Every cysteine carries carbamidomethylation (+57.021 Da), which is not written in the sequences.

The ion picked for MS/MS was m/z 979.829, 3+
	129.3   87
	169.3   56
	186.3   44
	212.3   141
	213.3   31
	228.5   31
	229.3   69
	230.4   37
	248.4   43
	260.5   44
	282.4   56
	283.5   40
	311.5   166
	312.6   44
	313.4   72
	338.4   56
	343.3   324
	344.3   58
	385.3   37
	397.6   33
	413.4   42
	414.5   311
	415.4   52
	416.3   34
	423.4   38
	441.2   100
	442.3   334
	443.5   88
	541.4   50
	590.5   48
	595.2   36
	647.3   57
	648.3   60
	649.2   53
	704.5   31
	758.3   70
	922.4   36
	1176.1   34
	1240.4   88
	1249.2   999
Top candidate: MPNVPNTQPAIMKPTEEHPAYTQITK picked at isotope +1
Probability: 0.55
Precursor neutral mass: 2936.465 Da (M+1 peak)
Ions assigned:
	129.3   87 <y1-H2O>
	169.3   56 <none>
	186.3   44 <none>
	212.3   141 <none>
	213.3   31 <none>
	228.5   31 <none>
	229.3   69 <b2>
	230.4   37 <none>
	248.4   43 <y2>
	260.5   44 <none>
	282.4   56 <none>
	283.5   40 <none>
	311.5   166 <none>
	312.6   44 <none>
	313.4   72 <none>
	338.4   56 <none>
	343.3   324 <b3>
	344.3   58 <none>
	385.3   37 <none>
	397.6   33 <none>
	413.4   42 <none>
	414.5   311 <a4>
	415.4   52 <none>
	416.3   34 <none>
	423.4   38 <none>
	441.2   100 <none>
	442.3   334 <b4>
	443.5   88 <b4+i>
	541.4   50 <none>
	590.5   48 <y5>
	595.2   36 <none>
	647.3   57 <none>
	648.3   60 <none>
	649.2   53 <none>
	704.5   31 <none>
	758.3   70 <y13²⁺>
	922.4   36 <none>
	1176.1   34 <none>
	1240.4   88 <none>
	1249.2   999 <none>

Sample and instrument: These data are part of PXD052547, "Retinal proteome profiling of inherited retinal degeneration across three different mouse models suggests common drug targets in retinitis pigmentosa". Sample origin: Mus musculus. Conditions of this sample: material: retina; genotype: RhoP23H/WT heterozygous; health: retinitis pigmentosa model (autosomal dominant). Digestion protease: trypsin. Recorded with HCD fragmentation (instrument: Orbitrap Fusion Lumos). Fragment m/z values are accurate only to about 0.5.